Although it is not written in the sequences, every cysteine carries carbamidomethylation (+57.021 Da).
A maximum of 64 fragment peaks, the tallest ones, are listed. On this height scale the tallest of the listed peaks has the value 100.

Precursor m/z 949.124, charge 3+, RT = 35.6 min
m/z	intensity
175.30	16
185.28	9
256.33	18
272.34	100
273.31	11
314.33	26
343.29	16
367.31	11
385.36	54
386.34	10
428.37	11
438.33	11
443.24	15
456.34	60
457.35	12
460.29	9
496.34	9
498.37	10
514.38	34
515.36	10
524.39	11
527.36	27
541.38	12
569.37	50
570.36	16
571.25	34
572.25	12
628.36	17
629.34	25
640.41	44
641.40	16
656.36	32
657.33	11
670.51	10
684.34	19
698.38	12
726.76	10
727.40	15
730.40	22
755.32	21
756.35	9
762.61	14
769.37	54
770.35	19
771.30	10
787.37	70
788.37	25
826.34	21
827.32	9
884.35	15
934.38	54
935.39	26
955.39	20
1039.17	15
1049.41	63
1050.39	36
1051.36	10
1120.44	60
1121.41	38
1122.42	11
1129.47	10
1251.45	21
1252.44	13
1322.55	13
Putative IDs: {"AAIEALAEPTDEQLAAMADFGTDELPR": "99%"}
Mods: none; Calculated monoisotopic mass: 2844.3488 Da; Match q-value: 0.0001; Protein: Protein asunder (Asun, Q9VEX5); Residues whose order the peaks leave open: A1-I3, E4-A5, P9-Q13
Peaks accounted for: 175.30 (y1), 256.33 (b3), 272.34 (y2), 367.31 (y3-H2O or b4-H2O), 385.36 (y3), 386.34 (y3 M+1), 438.33 (b5-H2O), 456.34 (b5), 457.35 (b5 M+1), 496.34 (y4-H2O), 514.38 (y4), 515.36 (y4 M+1), 541.38 (a6), 569.37 (b6), 570.36 (b6 M+1), 629.34 (y5), 640.41 (b7), 641.40 (b7 M+1), 670.51 (b13^2+), 726.76 (b14^2+), 730.40 (y6), 762.61 (b15^2+), 769.37 (b8), 770.35 (b8 M+1), 787.37 (y7), 788.37 (y7 M+1), 934.38 (y8), 935.39 (y8 M+1), 1039.17 (y19^2+), 1049.41 (y9), 1050.39 (y9 M+1), 1120.44 (y10), 1121.41 (y10 M+1), 1251.45 (y11), 1252.44 (y11 M+1), 1322.55 (y12)

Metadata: Organisms in this study: Drosophila melanogaster and Homo sapiens. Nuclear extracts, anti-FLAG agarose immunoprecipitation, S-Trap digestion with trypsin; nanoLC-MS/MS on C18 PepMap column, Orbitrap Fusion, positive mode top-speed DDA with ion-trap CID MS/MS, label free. The protein sample was treated with trypsin for digestion. The mass spectrometer used for acquisition was Orbitrap Fusion. Expect fragment mass errors of up to 0.5 m/z.